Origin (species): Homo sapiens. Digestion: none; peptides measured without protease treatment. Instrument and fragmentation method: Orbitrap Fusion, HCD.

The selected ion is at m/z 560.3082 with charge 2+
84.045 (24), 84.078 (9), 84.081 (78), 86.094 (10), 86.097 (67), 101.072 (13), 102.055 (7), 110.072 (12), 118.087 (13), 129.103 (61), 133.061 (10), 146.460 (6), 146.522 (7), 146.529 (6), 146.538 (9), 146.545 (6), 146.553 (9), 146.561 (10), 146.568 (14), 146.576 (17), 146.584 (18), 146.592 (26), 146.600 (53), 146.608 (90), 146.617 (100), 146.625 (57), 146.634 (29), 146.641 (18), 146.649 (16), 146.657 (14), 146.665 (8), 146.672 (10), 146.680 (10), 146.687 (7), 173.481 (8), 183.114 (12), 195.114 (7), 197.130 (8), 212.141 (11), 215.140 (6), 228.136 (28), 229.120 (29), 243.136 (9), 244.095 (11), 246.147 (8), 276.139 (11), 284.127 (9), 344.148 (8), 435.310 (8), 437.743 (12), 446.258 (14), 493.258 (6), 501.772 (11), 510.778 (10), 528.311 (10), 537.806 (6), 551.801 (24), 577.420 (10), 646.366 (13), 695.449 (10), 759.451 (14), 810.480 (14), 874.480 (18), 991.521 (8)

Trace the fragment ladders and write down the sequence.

Precursor: m/z 560.3082; charge: 2+; neutral mass: 1118.602 Da.

y series from the C-terminal end, starting value H2O + H+ (19.018):
y1 118.087: +99.069 = V
y2 246.147: +128.060 = Q
y? 991.521: +745.374 = a stretch of undetermined residues
From the last y ion up to MH+: 128.09 = K

b series (read from the N-terminus; start 1.007, a proton):
b2 276.139: +275.132 = perhaps F + Q, or K + M(+15.99) (order unknown)
b? 646.366: +370.227 = a stretch of undetermined residues
b? 759.451: +113.085 = L/I
b? 874.480: +115.029 = D
Step from the final b ion to the whole peptide (MH+ - H2O): 227.12 = perhaps A + R, or L/I + N, or Q + V (order unknown)

Joining the ladders at b 276.139 and y 991.521: 147.04 = M(+15.99)

Combined: KM[+15.9949]{370.227}LDQV. These steps give only the mass of each gap. L = Leu or Ile.

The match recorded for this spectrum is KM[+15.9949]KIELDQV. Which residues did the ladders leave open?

370.227 = KIE (calculated 370.222)
Total: 1118.601 Da calculated, 1118.602 Da from the precursor.

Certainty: high
Fragment matches: Imm-E-H2O at 84.045 | Imm-K-NH3 at 84.081 | Imm-L/I at 86.097 | Imm-Q at 101.072 | Imm-E at 102.055 | y1 at 118.087 | b2-CH4SO at 212.141 | y2-H2O at 228.136 | y2-NH3 at 229.120 | y2 at 246.147 | b2 at 276.139 | y3-NH3 at 344.148 | b7^2 at 437.743 | b8-NH3^2 at 493.258 | b8^2 at 501.772 | parent-CH4SO^2 at 528.311 | parent-NH3^2 at 551.801 | b5 at 646.366 | b6-CH4SO at 695.449 | b6 at 759.451 | b7-CH4SO at 810.480 | b7 at 874.480 | y8 at 991.521